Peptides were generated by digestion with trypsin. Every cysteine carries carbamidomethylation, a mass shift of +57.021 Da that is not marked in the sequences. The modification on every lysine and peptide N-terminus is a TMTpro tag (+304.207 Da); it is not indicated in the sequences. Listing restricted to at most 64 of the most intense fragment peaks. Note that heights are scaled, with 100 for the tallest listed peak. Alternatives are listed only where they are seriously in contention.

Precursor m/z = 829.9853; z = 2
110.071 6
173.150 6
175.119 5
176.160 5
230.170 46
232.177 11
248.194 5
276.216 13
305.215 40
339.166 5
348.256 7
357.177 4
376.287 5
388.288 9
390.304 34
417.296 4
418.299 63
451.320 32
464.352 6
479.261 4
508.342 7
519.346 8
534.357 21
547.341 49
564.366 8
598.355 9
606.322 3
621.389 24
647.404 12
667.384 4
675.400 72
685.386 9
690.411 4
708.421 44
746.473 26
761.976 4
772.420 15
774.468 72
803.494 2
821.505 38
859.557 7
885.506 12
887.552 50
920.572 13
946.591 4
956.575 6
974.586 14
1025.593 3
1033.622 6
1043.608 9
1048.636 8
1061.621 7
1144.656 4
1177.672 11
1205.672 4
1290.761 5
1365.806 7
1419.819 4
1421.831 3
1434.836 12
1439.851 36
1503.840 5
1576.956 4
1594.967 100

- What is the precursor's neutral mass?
  In daltons, 1657.956, from (m/z − 1.00728) × 2.

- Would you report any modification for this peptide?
  Yes, it bears oxidation on M8.

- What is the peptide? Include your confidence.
  LEQVLSSM[Oxidation]K
Certainty: 0.99

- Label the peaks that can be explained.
  * 305.22 = cleaved tag
* 339.17 = int. EQV-H2O
* 357.18 = int. EQV
* 390.30 = a1
* 418.30 = b1
* 451.32 = y1
* 519.35 = a2
* 534.36 = y2-CH4SO
* 547.34 = b2
* 598.36 = y2
* 621.39 = y3-CH4SO
* 647.40 = a3
* 675.40 = b3
* 685.39 = y3
* 708.42 = y4-CH4SO
* 746.47 = a4
* 772.42 = y4
* 774.47 = b4
* 821.51 = y5-CH4SO
* 859.56 = a5
* 885.51 = y5
* 887.55 = b5
* 920.57 = y6-CH4SO
* 946.59 = a6
* 956.58 = b6-H2O
* 974.59 = b6
* 1033.62 = a7
* 1043.61 = b7-H2O
* 1048.64 = y7-CH4SO
* 1061.62 = b7
* 1144.66 = b8-CH4SO
* 1177.67 = y8-CH4SO

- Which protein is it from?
  Isocitrate dehydrogenase [NAD] subunit beta, mitochondrial (IDH3B, O43837), residues 97 to 105.

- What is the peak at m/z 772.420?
  Assignment for m/z 772.420: y4, i.e. the last 4 residues (SSMK), charge 1+.

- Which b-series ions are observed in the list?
  b1, b2, b3, b4, b5, b6 and b7.